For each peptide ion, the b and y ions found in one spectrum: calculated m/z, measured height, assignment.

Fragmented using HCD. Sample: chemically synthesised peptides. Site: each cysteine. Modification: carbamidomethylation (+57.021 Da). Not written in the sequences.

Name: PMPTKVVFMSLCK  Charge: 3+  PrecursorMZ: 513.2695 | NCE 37
307.143/999 [y2]
785.368/609 [y6]
884.437/604 [y7]
507.260/492 [y4]
147.113/434 [y1]
983.505/424 [y8]
638.300/391 [y5]
229.101/335 [b2]
420.228/169 [y3]
1111.600/82 [y9]
655.354/66 [y11 2+]
1212.648/55 [y10]
555.296/44 [b5]
556.304/42 [y9 2+]

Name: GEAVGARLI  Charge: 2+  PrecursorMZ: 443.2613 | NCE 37
529.346/999 [y5]
187.071/756 [b2]
628.414/305 [y6]
699.451/292 [y7]
258.108/258 [b3]
472.324/70 [y4]
401.287/35 [y3]
245.186/26 [y2]
132.102/13 [y1]
641.337/11 [b7]
314.711/5 [y6 2+]
377.714/5 [b8 2+]
357.177/2 [b4]

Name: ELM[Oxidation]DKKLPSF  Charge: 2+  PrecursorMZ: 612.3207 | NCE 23
350.171/999 [y3]
874.470/557 [b7]
491.257/466 [y8 2+]
547.799/399 [y9 2+]
529.781/315 [b9 2+]
719.445/192 [y6]
834.472/134 [y7]
486.265/131 [b8 2+]
463.255/120 [y4]
591.350/107 [y5]
761.386/96 [b6]
505.196/87 [b4]
981.507/81 [y8]
243.134/73 [b2]
390.169/66 [b3]
253.118/53 [y2]
166.086/36 [y1]
633.291/34 [b5]
971.523/15 [b8]

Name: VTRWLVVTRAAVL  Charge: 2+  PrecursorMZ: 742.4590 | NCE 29
676.912/999 [b12 2+]
1127.693/725 [y10]
357.224/567 [b3]
132.102/507 [y1]
556.340/460 [b9 2+]
627.378/451 [b11 2+]
828.530/419 [y8]
941.614/400 [y9]
854.525/371 [b7]
231.170/305 [y2]
729.462/245 [y7]
201.123/198 [b2]
755.456/174 [b6]
642.401/172 [y11 2+]